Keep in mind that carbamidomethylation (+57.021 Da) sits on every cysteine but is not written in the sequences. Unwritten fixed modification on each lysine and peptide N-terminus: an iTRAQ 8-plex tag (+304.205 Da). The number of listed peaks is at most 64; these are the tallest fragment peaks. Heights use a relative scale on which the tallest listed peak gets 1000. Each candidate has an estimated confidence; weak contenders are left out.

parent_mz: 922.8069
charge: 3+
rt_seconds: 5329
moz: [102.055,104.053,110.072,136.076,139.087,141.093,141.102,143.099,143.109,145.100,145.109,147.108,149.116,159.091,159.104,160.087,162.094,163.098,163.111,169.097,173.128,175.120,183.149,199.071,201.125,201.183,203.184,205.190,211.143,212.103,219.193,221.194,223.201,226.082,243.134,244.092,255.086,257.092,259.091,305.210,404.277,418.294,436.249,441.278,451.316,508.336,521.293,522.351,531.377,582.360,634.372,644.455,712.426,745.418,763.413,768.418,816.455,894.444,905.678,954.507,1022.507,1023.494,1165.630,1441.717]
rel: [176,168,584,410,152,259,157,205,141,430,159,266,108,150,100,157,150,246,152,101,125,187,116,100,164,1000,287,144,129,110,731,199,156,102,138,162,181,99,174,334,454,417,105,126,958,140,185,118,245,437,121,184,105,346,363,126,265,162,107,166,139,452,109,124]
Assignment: TDLEMQIESLNEELAYMK picked at isotope +1 [about even]; TDLEMQ[Deamidated]IESLNEELAYMK [less likely]; TDLEMQIESLN[Deamidated]EELAYMK [less likely]
Measured neutral mass: 2765.399 Da (M+1 peak)
Peak labels for the leading candidate:
ion	m/z
immonium E	102.055
immonium M	104.053
immonium Y	136.076
whole tag	305.210
y1	451.316
b2	521.293
y2	582.360
b3	634.372
y3	745.418
b4	763.413
y4	816.455
b5	894.444
b6	1022.507

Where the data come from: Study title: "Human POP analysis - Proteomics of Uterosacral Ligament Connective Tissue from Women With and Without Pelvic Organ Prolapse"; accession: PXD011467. Sample source (organism): Homo sapiens. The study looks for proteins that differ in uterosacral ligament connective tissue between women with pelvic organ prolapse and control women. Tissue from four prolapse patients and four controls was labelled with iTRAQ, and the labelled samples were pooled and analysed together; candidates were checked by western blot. Experimental condition: material: uterosacral ligament connective tissue. Cleavage enzyme: trypsin. The experiment used Q Exactive as its mass spectrometer.